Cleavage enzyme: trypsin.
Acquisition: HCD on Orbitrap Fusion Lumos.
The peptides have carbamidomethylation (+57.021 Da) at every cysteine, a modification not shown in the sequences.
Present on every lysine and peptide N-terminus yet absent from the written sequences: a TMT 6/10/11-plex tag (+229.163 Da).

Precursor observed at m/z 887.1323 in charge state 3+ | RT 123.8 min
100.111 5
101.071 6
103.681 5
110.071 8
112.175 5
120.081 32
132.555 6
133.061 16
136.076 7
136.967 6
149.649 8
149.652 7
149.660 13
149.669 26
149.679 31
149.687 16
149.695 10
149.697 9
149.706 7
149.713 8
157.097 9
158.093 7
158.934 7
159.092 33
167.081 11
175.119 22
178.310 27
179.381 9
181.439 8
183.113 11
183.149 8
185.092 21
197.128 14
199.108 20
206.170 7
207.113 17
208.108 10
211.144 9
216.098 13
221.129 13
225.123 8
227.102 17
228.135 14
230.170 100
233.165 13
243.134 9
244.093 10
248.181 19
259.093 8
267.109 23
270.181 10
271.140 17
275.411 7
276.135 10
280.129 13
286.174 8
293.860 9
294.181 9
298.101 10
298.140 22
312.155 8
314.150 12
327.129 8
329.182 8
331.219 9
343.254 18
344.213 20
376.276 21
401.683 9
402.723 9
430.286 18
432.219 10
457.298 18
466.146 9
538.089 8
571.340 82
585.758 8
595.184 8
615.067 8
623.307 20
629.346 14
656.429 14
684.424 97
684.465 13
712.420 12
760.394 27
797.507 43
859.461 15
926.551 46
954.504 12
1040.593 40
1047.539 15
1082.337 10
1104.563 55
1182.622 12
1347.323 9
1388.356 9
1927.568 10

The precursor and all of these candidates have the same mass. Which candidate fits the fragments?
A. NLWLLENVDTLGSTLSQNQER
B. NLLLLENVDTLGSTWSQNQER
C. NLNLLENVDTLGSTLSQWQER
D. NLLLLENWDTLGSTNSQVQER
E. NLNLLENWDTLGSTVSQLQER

NLNLLENWDTLGSTVSQLQER, listed as E. How many b and y ions does each candidate match? 4 for A, 4 for B, 10 for C, 4 for D and 13 for E.

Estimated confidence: very strong, 99%
Labelled peaks:
101.071 imm Q
158.093 y1-NH3
159.092 imm W
175.119 y1
230.170 whole tag
329.182 SQL internal
344.213 b1
432.219 y3
457.298 b2
571.340 b3
656.429 a4
684.424 b4
760.394 y6
797.507 b5
859.461 y7
926.551 b6
1040.593 b7
1047.539 y9
1104.563 y10